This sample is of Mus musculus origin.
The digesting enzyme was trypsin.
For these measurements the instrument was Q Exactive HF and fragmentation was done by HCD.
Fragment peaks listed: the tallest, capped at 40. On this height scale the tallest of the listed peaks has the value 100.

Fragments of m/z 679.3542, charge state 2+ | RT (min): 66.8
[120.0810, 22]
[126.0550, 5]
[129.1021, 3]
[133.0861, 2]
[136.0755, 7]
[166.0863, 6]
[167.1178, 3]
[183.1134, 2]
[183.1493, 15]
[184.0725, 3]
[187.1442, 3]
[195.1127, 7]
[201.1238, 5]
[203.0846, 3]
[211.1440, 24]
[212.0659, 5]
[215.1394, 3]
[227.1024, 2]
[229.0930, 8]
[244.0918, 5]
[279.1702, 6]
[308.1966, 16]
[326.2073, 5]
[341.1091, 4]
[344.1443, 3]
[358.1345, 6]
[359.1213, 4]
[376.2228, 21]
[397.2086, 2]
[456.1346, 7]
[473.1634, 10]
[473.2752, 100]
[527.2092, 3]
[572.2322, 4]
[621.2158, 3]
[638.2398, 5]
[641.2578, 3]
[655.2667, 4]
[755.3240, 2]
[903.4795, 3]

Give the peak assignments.
166.09 -> y1 | 279.17 -> y2 | 376.22 -> y3 | 473.28 -> y4 | 229.09 -> b2 | 358.13 -> b3 | 473.16 -> b4 | 572.23 -> b5 | 212.07 -> b2-NH3 | 341.11 -> b3-NH3 | 456.13 -> b4-NH3 | 641.26 -> b6-H2O | 755.32 -> b7-NH3 | 167.12 -> internal PP-CO | 183.11 -> internal SI-H2O | 183.15 -> internal IP-CO | 195.11 -> internal PP | 201.12 -> internal SI | 211.14 -> internal IP | 244.09 -> internal NE | 308.20 -> internal IPP | 344.14 -> internal EDV | 359.12 -> internal NED | 120.08 -> F immonium

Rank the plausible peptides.
NNEDVSIIPPLF
Match probability: 99%
Next best: none

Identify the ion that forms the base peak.
The identity of the m/z 473.2752 peak is y4: the last 4 residues (PPLF), charge 1+.

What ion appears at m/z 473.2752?
Identity of m/z 473.2752: y4 - the last 4 residues (PPLF), charge 1+.

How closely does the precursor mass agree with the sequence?
The computed m/z is 679.3535; the error is therefore +1.0 ppm.

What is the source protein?
Translocon-associated protein subunit delta (Ssr4, Q62186), residues 120 to 131.